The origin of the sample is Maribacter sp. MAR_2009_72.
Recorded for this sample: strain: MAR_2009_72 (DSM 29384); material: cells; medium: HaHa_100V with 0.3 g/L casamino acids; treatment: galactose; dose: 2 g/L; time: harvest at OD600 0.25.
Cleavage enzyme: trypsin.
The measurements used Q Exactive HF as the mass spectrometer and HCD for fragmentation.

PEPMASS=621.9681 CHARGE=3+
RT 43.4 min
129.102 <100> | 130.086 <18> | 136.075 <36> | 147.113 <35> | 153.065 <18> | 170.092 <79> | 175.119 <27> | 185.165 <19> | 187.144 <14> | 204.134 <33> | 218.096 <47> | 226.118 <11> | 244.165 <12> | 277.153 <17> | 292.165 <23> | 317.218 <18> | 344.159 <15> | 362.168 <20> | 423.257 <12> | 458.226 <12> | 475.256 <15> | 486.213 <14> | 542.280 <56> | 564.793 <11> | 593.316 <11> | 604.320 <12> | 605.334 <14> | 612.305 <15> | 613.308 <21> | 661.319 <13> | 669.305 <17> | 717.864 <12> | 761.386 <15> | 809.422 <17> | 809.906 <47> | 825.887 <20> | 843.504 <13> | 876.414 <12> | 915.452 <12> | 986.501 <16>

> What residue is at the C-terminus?
Lysine [K].

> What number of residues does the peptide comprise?
16 residues in total.

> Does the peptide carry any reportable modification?
No.

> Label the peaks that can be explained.
y1-H2O (129.10) | y1-NH3 (130.09) | y1 (147.11) | y2 (204.13) | a2 (218.10) | y3 (317.22) | y8++ (475.26) | y11++ (661.32) | y12++ (717.86) | y13++ (761.39) | y14++ (809.91)

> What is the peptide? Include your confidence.
NMPSLNEENKNFEIGK
Confidence: secure, 99%

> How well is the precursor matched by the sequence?
Against the calculated m/z of 621.9684, the error is -0.4 ppm.

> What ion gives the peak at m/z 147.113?
Ion: y1. m/z: 147.113. Corresponds to the last residue (K), charge 1+.

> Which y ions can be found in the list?
y1, y2, y3, y8, y11, y12, y13 and y14.